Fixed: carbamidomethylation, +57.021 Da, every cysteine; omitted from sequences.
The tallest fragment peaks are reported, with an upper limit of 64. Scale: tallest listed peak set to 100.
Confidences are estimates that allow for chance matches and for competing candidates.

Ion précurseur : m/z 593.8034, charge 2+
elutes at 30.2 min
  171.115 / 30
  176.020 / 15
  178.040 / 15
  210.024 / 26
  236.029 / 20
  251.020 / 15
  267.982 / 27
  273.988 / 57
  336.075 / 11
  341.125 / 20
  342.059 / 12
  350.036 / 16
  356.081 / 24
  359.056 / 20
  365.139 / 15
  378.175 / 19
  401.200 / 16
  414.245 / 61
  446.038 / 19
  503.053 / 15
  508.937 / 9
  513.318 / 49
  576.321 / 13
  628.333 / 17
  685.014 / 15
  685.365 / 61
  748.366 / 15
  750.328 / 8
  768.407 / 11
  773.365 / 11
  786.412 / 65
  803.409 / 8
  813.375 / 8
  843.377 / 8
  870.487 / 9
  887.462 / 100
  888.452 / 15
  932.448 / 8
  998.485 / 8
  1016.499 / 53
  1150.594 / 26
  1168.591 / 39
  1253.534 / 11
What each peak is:
| m/z | ion |
|---|---|
| 414.245 | y4 |
| 513.318 | y5 +V |
| 628.333 | y6 +D |
| 685.365 | y7 +G |
| 786.412 | y8 +T |
| 887.462 | y9 +T |
| 1016.499 | y10 +E |
| 171.115 | b2 +AV |
| 401.200 | b4 +ET |
| 773.365 | b8 |
| 768.407 | y8-H2O |
| 998.485 | y10-H2O |
Rank 1: AVETTGDVPAAR
Assignment confidence: near certain
Other contenders: none in contention
Mass error: -5.7 ppm
Share of listed intensity explained: 47%
Backbone bonds with an ion: 7 of 11
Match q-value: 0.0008
Residues the ladder does not order: A1-V2, P9-R12

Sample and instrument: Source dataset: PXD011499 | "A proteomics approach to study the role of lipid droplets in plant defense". The sample was prepared from Arabidopsis thaliana. Leaves ground in sucrose buffer, filtered, lipid droplets floated by two ultracentrifugations at 100,000 g and concentrated; proteins digested and analysed by LC-MS/MS on a TripleTOF 5600. Sample details: material: leaf lipid droplets. The peptides come from proteins digested with trypsin. Analysis was carried out on TripleTOF 5600.